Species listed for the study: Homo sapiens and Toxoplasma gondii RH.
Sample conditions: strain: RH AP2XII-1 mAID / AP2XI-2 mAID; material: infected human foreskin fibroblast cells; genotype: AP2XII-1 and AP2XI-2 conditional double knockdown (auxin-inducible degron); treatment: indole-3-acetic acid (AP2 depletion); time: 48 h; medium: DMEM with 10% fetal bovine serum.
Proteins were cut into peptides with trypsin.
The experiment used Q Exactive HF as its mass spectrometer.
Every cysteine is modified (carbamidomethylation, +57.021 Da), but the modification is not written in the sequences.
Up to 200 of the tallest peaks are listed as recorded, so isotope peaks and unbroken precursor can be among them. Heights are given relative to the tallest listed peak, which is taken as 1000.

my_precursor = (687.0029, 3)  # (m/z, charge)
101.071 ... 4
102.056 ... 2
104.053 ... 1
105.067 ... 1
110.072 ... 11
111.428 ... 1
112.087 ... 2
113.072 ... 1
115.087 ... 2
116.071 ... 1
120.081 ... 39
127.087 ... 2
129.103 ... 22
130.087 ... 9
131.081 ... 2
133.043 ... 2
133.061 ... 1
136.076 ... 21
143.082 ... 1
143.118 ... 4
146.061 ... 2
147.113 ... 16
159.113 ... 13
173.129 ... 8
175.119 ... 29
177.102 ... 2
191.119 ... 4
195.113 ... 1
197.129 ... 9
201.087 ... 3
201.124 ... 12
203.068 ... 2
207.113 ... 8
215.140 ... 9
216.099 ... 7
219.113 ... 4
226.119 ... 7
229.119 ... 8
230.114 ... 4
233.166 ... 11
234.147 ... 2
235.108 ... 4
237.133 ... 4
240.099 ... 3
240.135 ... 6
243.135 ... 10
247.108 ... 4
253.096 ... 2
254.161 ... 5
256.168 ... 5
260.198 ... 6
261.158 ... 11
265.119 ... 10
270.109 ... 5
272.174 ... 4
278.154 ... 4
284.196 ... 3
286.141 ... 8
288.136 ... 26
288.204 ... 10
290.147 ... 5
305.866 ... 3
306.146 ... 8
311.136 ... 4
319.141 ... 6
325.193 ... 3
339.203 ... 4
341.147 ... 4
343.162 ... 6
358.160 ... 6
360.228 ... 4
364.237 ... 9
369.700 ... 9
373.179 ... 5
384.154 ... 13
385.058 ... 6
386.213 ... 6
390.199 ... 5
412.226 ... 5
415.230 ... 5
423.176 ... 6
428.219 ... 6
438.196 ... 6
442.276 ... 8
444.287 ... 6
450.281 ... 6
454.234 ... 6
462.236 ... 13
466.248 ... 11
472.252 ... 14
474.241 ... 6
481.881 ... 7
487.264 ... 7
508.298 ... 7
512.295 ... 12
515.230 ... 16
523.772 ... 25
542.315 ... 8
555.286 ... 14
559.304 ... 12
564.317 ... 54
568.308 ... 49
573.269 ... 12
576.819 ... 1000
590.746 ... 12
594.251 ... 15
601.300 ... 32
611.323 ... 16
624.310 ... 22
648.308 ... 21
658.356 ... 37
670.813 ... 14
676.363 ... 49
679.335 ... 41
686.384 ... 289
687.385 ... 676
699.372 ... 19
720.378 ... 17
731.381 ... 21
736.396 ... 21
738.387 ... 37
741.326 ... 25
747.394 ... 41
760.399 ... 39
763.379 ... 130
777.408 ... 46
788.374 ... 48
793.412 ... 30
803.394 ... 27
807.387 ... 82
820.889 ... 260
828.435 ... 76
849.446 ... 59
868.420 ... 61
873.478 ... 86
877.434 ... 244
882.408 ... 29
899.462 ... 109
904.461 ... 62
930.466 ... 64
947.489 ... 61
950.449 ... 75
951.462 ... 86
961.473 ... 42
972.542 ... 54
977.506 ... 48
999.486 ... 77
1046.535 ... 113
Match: ASFLDEEDPRAPPTFGGPR
Chance of being right: 0.90
Molecular formula: C91H135N25O30 | Precursor mass error: +3.0 ppm | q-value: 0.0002 | From protein: RNA binding protein, putative (BN1205_041250, B9QR13) | Species: Toxoplasma gondii | Precursor neutral mass: 2057.987 Da | Order not fixed by the main ion series: A1-F3, E6-D8, P9-R10, P13-F15
Identified fragments:
imm. E: 102.056
imm. R-NH3: 112.087
imm. F: 120.081
a2: 131.081
y1: 175.119
internal PP: 195.113
internal LD-CO: 201.124
internal SF-CO: 207.113
internal LD: 229.119
internal SF: 235.108
y2-H2O: 254.161
y2: 272.174
a3: 278.154
b3-H2O: 288.136
b3: 306.146
internal LDE: 358.160
y4: 386.213
y11-NH3^2+: 568.308
y11^2+: 576.819
y7: 731.381
y14^2+: 763.379
y15^2+: 820.889
y8: 828.435
y16-H2O^2+: 868.420
y16^2+: 877.434
y9: 899.462